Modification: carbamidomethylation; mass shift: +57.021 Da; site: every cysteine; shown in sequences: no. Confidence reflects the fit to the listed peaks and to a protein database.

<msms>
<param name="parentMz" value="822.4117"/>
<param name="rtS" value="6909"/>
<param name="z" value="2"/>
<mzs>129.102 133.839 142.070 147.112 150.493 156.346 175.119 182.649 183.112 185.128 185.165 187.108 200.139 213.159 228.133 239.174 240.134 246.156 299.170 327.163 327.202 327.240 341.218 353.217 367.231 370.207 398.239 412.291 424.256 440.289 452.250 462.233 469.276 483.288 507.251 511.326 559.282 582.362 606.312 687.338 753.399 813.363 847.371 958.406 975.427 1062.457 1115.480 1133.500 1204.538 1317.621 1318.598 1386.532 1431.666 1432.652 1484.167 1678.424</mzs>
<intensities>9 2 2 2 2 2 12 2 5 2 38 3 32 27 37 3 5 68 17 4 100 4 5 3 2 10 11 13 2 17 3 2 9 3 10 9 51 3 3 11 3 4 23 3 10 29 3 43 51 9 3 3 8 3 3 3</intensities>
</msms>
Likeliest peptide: VINIAASQCQPTDAR 99%
Modifications: only the fixed ones
Bonds covered: 12 of 14
Neutral mass: 1642.809 Da
Order taken from the database: V1-I2, T12-D13
Peak annotations: 175.119 [y1], 185.128 [internal IA], 185.165 [a2], 200.139 [internal IN-CO], 213.159 [b2], 228.133 [internal IN], 246.156 [y2], 299.170 [internal NIA], 327.163 [internal QPT], 327.202 [b3], 341.218 [internal INI], 370.207 [internal NIAA], 412.291 [a4], 440.289 [b4], 462.233 [y4], 511.326 [b5], 559.282 [y5], 582.362 [b6], 687.338 [y6], 847.371 [y7], 958.406 [y8-NH3], 975.427 [y8], 1062.457 [y9], 1115.480 [y10-H2O], 1133.500 [y10], 1204.538 [y11], 1317.621 [y12], 1431.666 [y13]

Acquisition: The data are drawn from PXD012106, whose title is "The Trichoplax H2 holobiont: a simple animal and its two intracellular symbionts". The material is from Trichoplax sp. H2. Experimental condition: material: whole animals. The protease used was trypsin. The measurements used Q Exactive as the mass spectrometer and HCD for fragmentation.